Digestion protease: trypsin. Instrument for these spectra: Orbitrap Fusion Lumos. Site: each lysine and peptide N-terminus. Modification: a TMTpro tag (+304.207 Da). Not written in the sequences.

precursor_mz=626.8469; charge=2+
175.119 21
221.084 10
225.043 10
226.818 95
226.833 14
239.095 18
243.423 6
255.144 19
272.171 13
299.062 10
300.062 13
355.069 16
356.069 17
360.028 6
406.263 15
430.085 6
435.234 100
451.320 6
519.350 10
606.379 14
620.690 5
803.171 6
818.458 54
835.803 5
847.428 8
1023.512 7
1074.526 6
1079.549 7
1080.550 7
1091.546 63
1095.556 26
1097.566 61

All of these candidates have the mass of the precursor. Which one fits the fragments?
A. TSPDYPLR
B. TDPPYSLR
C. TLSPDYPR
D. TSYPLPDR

Choose C, TLSPDYPR. Matched b and y fragment ions: 3 for A, 3 for B, 8 for C and 3 for D.

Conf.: firm, 99%
Fragment matches:
y1	175.119
y2-17	255.144
y2	272.171
b1	406.263
y3	435.234
b2	519.350
b3	606.379
b5	818.458
y7	847.428